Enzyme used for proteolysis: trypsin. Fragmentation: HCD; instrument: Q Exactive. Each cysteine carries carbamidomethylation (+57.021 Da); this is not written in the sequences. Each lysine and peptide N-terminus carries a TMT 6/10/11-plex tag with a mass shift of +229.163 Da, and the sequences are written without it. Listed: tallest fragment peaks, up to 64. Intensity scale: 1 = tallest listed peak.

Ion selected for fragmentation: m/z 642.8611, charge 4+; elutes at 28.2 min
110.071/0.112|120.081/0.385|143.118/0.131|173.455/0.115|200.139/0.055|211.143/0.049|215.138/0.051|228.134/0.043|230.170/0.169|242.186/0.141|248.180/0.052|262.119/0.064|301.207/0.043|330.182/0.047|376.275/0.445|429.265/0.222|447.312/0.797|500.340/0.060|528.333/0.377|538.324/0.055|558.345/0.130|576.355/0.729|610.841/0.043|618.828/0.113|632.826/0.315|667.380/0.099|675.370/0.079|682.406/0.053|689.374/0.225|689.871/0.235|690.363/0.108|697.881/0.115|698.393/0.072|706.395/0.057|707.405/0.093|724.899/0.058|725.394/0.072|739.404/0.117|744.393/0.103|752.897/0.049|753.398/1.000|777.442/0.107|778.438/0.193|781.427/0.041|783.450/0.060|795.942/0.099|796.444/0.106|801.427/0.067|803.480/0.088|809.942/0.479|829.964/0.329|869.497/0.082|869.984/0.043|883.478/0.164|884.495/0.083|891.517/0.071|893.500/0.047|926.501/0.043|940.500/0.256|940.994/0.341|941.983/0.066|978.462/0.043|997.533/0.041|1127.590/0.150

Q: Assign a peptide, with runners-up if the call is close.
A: AQVPGTTQDHLQIFNIEAK
Reliability: 0.99
Close rivals: none close

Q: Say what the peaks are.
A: {"376.275": "y1", "447.312": "y2", "576.355": "y3", "803.480": "y5", "301.207": "b1", "429.265": "b2", "528.333": "b3", "682.406": "b5", "783.450": "b6", "884.495": "b7", "1127.590": "b9", "632.826": "b10^2", "689.374": "b11^2", "753.398": "b12^2", "809.942": "b13^2", "883.478": "b14^2", "940.500": "b15^2", "558.345": "y3-H2O", "744.393": "b12-H2O^2", "801.427": "b13-NH3^2", "500.340": "a3", "200.139": "QV-CO internal", "228.134": "QV internal", "262.119": "FN internal", "110.071": "immonium H", "120.081": "immonium F", "230.170": "intact tag", "689.871": "b11^2 isotope", "940.994": "b15^2 isotope"}

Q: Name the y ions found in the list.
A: y1, y2, y3 and y5.

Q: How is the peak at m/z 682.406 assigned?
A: At m/z 682.406: b5, corresponding to the first 5 residues (AQVPG), charge 1+.